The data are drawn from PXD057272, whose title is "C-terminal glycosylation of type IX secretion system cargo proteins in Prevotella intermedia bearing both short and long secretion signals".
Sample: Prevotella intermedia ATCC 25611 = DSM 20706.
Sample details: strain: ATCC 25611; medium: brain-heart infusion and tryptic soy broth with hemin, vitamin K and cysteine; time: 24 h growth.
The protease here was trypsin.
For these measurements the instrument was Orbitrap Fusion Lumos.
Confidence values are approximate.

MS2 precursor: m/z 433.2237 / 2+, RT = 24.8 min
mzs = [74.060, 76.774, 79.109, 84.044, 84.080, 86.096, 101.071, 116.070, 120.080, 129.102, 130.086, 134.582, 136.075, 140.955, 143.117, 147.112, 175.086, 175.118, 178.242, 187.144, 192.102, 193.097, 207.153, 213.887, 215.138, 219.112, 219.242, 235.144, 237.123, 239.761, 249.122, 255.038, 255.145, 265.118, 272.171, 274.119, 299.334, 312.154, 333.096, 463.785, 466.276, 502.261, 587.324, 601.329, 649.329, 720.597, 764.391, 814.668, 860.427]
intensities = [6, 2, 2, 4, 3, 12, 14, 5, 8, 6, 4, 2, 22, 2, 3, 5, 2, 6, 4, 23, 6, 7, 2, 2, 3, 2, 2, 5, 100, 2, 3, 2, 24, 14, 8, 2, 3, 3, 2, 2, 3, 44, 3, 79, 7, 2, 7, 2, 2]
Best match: TYVSE(me)PR, 90%
Modifications: methylation on E5
Chemical formula: C38H60N10O13
Intensity explained: 65%
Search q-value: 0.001
Precursor neutral mass: 864.433 Da
Ions assigned: a2 237.123; y5 601.329; y4 502.261; y2-NH3 255.145; Imm-Y 136.075; b2 265.118; y2 272.171; y6 764.391; a1 74.060; y1 175.118